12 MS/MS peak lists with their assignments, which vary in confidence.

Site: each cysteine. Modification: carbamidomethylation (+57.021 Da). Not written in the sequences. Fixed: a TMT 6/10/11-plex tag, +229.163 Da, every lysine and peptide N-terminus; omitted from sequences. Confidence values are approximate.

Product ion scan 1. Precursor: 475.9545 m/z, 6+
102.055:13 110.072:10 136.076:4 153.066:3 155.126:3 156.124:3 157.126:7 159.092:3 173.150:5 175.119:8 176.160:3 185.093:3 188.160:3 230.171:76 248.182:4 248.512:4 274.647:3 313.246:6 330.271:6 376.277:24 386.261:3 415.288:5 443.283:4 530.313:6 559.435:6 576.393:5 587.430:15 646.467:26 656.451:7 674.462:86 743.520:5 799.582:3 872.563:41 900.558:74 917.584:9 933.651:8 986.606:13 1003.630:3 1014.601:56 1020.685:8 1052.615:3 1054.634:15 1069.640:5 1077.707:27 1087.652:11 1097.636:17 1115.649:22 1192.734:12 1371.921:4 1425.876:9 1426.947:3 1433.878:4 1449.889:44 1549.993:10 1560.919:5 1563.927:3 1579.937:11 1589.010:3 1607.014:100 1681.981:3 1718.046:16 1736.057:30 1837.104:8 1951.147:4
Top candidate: no reliable match

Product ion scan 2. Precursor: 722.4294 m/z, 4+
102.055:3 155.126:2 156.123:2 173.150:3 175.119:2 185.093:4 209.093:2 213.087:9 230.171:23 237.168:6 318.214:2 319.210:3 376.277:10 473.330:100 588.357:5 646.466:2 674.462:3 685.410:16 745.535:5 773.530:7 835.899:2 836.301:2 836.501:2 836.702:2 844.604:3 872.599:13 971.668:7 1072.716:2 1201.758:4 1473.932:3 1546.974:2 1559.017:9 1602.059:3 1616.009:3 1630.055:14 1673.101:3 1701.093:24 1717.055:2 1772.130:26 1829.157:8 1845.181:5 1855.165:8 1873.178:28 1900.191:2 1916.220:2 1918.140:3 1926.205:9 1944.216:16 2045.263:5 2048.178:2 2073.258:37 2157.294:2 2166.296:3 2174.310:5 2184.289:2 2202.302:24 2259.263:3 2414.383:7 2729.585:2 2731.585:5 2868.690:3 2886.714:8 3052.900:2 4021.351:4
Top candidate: SKVVVTEKAAATAEEPDPK, probability 0.99
Peak assignments: imm. E = 102.055, internal PD-CO = 185.093, internal PD = 213.087, whole tag = 230.171, y(2)++ = 237.168, y(1) = 376.277, y(2) = 473.330, y(3) = 588.357, a(2) = 646.466, b(2) = 674.462, y(4) = 685.410, a(3) = 745.535, b(3) = 773.530, a(4) = 844.604, b(4) = 872.599, b(5) = 971.668, b(6) = 1072.716, b(7) = 1201.758, b(8) = 1559.017, a(9) = 1602.059, b(9) = 1630.055, a(10) = 1673.101, b(10) = 1701.093, b(11) = 1772.130, a(12) = 1845.181, b(12)-H2O = 1855.165, b(12) = 1873.178, a(13) = 1916.220, b(13)-H2O = 1926.205, b(13) = 1944.216, a(14) = 2045.263, b(14) = 2073.258, a(15) = 2174.310, b(15)-H2O = 2184.289, b(15) = 2202.302, b(17) = 2414.383, parent = 2886.714

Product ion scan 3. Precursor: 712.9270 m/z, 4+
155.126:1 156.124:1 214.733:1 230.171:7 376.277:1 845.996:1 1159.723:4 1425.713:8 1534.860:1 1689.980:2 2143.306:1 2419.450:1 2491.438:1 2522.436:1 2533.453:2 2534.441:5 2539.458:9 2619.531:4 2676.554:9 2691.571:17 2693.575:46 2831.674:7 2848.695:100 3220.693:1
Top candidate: AFFALVANGVRAAPLWDSKK, probability 0.50
Peak assignments: whole tag = 230.171, y(1) = 376.277, parent = 2848.695

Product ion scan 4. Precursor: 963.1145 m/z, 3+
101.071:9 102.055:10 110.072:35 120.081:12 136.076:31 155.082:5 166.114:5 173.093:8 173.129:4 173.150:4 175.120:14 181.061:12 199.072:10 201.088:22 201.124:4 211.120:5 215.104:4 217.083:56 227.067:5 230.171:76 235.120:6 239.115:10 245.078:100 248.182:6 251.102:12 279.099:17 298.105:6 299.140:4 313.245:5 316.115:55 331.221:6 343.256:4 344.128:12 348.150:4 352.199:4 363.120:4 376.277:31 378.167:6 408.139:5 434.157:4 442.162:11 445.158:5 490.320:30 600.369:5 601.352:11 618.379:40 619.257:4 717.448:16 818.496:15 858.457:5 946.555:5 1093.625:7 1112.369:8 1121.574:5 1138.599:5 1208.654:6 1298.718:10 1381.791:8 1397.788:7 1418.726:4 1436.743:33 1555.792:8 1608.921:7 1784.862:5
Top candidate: unknown

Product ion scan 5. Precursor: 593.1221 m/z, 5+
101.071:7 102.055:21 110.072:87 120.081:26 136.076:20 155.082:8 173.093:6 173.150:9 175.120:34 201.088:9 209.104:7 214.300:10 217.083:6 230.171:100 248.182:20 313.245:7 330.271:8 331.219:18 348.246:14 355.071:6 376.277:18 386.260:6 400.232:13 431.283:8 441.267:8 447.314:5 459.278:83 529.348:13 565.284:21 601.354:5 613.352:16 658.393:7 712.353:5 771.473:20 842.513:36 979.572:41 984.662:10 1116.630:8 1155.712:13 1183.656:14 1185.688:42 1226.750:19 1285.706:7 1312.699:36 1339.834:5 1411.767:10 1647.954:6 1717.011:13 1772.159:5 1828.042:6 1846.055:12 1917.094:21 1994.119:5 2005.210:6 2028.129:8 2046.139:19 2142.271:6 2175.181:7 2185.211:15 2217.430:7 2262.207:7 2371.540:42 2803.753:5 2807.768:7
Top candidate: TQPGSSEEAEATKAHHALEQLIR, probability 0.99
Peak assignments: imm. Q = 101.071, imm. E = 102.055, imm. H = 110.072, internal PG = 155.082, internal AT = 173.093, y(1) = 175.120, internal EA = 201.088, internal AH = 209.104, internal SE = 217.083, whole tag = 230.171, b(1) = 331.219, a(2) = 431.283, b(2)-H2O = 441.267, b(2) = 459.278, y(4) = 529.348, b(4) = 613.352, y(5) = 658.393, y(6) = 771.473, y(7) = 842.513, y(8) = 979.572, y(9) = 1116.630, y(13) = 1717.011, y(14)-H2O = 1828.042, y(14) = 1846.055, y(15) = 1917.094, y(16)-H2O = 2028.129, y(16) = 2046.139, y(17) = 2175.181, y(18) = 2262.207

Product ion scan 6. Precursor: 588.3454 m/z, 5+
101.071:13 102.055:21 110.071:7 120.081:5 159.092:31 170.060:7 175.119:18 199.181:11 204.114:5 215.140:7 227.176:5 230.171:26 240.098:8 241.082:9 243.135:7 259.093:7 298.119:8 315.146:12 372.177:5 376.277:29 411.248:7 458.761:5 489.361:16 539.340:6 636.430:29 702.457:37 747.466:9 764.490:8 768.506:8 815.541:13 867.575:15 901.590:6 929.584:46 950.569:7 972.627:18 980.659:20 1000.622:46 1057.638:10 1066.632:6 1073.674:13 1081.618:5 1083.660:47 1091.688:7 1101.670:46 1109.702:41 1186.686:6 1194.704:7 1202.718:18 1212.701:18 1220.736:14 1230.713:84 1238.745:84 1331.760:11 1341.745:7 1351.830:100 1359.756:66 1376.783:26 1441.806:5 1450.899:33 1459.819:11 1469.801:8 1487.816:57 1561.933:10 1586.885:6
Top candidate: KDINATEEQVLEEIVKHVR, probability 0.99
Peak assignments: imm. Q = 101.071, imm. E = 102.055, imm. H = 110.071, y(1) = 175.119, internal LE-CO = 215.140, whole tag = 230.171, internal EE-H2O = 241.082, internal LE = 243.135, internal EE = 259.093, internal LEE = 372.177, y(3) = 411.248, b(2) = 702.457, y(4) = 768.506, b(3) = 815.541, y(5) = 867.575, a(4) = 901.590, b(4) = 929.584, a(5) = 972.627, y(6) = 980.659, b(5) = 1000.622, a(6) = 1073.674, b(6)-H2O = 1083.660, y(7)-H2O = 1091.688, b(6) = 1101.670, y(7) = 1109.702, a(7) = 1202.718, b(7)-H2O = 1212.701, y(8)-H2O = 1220.736, b(7) = 1230.713, y(8) = 1238.745, a(8) = 1331.760, b(8)-H2O = 1341.745, y(9) = 1351.830, b(8) = 1359.756, y(10) = 1450.899, a(9) = 1459.819, b(9)-H2O = 1469.801, b(9) = 1487.816, y(11)-NH3 = 1561.933, b(10) = 1586.885

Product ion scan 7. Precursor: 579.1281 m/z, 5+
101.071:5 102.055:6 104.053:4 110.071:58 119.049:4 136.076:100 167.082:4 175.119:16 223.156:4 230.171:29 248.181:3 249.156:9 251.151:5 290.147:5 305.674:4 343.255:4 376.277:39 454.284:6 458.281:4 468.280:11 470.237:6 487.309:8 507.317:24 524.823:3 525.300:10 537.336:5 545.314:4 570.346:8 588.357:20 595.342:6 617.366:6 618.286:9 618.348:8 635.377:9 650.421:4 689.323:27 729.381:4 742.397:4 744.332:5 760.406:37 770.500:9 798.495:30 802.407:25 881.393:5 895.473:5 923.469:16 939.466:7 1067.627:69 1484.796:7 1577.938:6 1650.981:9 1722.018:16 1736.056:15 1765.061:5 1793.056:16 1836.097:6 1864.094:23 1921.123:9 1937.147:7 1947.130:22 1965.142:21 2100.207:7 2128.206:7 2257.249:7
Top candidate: LHDKDPEKAAATYEQMK, probability 0.98
Peak assignments: imm. Q = 101.071, imm. E = 102.055, imm. M = 104.053, imm. H = 110.071, imm. Y = 136.076, whole tag = 230.171, b(1) = 343.255, y(1) = 376.277, internal EK = 487.309, y(2) = 507.317, internal KDP = 570.346, b(3) = 595.342, y(3)-H2O = 617.366, y(3)-NH3 = 618.348, y(3) = 635.377, b(5) = 1067.627, b(8) = 1650.981, b(9) = 1722.018, a(10) = 1765.061, b(10) = 1793.056, a(11) = 1836.097, b(11) = 1864.094, a(12) = 1937.147, b(12)-H2O = 1947.130, b(12) = 1965.142, a(13) = 2100.207, b(13) = 2128.206, b(14) = 2257.249

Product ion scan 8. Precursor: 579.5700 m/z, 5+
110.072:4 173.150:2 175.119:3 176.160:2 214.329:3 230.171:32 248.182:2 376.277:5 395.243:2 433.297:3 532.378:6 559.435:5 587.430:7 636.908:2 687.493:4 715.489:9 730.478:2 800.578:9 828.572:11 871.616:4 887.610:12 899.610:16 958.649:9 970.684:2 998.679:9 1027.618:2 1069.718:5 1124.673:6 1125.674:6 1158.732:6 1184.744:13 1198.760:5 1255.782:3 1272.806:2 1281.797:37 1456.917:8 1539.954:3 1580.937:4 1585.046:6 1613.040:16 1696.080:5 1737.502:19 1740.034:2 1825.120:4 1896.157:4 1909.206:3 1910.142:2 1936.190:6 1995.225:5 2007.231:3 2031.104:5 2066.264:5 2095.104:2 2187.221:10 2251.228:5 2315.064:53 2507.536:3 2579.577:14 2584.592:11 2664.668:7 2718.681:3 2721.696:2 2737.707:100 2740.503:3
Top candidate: KQLAVAEGKPPEAPKGK, probability 0.99
Peak assignments: whole tag = 230.171, y(1) = 376.277, y(2) = 433.297, a(1) = 559.435, b(1) = 587.430, a(2) = 687.493, b(2) = 715.489, a(3) = 800.578, b(3) = 828.572, a(4) = 871.616, y(4) = 887.610, b(4) = 899.610, y(5) = 958.649, a(5) = 970.684, b(5) = 998.679, b(6) = 1069.718, y(7) = 1184.744, b(7) = 1198.760, b(8) = 1255.782, y(8) = 1281.797, a(9) = 1585.046, b(9) = 1613.040, y(10) = 1696.080, y(11) = 1825.120, y(12) = 1896.157, b(12) = 1936.190, y(13) = 1995.225, b(13) = 2007.231, y(14) = 2066.264

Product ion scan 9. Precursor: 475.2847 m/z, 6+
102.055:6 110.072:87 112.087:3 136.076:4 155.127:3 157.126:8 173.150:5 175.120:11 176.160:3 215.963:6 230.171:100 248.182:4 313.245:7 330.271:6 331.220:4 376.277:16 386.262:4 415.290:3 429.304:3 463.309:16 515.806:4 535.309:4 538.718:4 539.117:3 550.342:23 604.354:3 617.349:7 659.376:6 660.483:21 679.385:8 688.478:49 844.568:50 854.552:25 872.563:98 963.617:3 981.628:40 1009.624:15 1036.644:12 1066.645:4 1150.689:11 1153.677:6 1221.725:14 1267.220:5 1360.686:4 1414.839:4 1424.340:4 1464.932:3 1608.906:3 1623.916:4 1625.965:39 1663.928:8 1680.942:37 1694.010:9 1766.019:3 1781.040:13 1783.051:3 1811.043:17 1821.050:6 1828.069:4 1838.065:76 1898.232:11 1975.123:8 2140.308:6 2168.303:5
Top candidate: TKPSHGSKDANKESSK, probability 0.99
Peak assignments: imm. E = 102.055, imm. H = 110.072, whole tag = 230.171, b(1) = 331.220, y(1) = 376.277, y(2) = 463.309, y(3) = 550.342, b(11)+++ = 604.354, internal GSKD = 617.349, a(2) = 660.483, y(4) = 679.385, b(2) = 688.478, a(4) = 844.568, b(4)-H2O = 854.552, b(4) = 872.563, a(5) = 981.628, b(5) = 1009.624, y(5) = 1036.644, b(6) = 1066.645, y(6) = 1150.689, b(7) = 1153.677, y(7) = 1221.725, b(9) = 1625.965, y(9) = 1694.010, y(10) = 1781.040, a(11) = 1783.051, b(11) = 1811.043, y(11)-NH3 = 1821.050, y(11) = 1838.065, y(12) = 1975.123, a(12) = 2140.308, b(12) = 2168.303

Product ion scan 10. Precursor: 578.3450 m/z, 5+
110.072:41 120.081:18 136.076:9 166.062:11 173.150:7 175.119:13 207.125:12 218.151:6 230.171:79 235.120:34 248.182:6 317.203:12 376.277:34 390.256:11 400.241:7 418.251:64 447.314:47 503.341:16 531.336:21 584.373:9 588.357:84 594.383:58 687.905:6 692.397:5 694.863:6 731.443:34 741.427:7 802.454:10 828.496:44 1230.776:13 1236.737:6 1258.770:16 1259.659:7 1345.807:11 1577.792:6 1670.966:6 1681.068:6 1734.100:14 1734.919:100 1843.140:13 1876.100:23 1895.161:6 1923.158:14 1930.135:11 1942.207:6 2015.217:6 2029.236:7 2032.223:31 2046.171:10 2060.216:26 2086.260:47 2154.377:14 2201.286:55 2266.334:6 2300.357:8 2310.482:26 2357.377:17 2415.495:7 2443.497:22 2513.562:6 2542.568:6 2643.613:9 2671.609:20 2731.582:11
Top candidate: STIGVDGSVYKKHPHFAK, probability 0.99
Peak assignments: imm. H = 110.072, imm. F = 120.081, imm. Y = 136.076, internal HP-CO = 207.125, whole tag = 230.171, internal HP = 235.120, b(1) = 317.203, y(1) = 376.277, a(2) = 390.256, b(2)-H2O = 400.241, b(2) = 418.251, y(2) = 447.314, a(3) = 503.341, b(3) = 531.336, b(4) = 588.357, y(3) = 594.383, y(4) = 731.443, b(6) = 802.454, y(5) = 828.496, y(9) = 1843.140, a(12) = 1895.161, b(12) = 1923.158, y(10) = 1942.207, y(11) = 2029.236, a(13) = 2032.223, b(13) = 2060.216, y(12) = 2086.260, y(13) = 2201.286, y(14) = 2300.357, y(15) = 2357.377

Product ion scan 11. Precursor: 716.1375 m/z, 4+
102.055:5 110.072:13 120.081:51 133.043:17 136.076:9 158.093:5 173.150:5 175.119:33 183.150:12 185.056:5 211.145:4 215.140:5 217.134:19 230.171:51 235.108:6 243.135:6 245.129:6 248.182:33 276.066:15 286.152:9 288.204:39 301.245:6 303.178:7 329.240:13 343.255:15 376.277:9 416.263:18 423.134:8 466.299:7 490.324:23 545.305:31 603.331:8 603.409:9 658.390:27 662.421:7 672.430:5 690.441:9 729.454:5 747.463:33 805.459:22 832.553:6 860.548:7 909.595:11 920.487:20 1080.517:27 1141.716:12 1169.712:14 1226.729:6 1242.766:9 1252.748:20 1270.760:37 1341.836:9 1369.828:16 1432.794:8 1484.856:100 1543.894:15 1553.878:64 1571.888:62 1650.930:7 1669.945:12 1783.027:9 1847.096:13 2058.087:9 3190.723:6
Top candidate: VSELFGGCCRPGGGPAVGGTLKAR, probability 0.90
Peak assignments: imm. E = 102.055, imm. F = 120.081, imm. C(cam) = 133.043, y(1)-NH3 = 158.093, y(1) = 175.119, whole tag = 230.171, a(1) = 301.245, b(1) = 329.240, b(2) = 416.263, y(7)++ = 466.299, b(3) = 545.305, y(3) = 603.409, b(4) = 658.390, b(5) = 805.459, y(13) = 1369.828, y(16) = 1783.027

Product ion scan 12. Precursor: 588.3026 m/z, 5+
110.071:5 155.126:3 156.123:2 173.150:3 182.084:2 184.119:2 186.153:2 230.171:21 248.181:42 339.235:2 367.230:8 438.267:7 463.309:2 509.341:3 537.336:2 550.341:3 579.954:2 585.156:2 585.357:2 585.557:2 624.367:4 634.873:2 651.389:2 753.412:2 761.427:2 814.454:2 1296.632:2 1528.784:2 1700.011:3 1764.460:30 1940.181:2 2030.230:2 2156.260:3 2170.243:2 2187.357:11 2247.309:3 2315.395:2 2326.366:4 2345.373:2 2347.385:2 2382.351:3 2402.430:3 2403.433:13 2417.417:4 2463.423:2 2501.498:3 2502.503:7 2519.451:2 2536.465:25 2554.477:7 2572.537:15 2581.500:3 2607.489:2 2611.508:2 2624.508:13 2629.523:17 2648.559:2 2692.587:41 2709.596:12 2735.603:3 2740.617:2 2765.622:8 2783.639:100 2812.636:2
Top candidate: not identified

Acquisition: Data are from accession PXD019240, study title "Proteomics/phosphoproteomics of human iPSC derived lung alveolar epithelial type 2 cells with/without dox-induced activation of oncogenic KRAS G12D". The sample originates from Homo sapiens. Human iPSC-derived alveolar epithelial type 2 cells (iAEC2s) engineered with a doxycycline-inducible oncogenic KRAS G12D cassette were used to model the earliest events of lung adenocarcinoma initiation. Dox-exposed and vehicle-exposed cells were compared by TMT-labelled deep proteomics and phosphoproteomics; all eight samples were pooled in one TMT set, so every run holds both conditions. The proteins had been digested by trypsin. MS used: Q Exactive HF-X. Charge deconvolution was applied to those fragments whose charge was readable.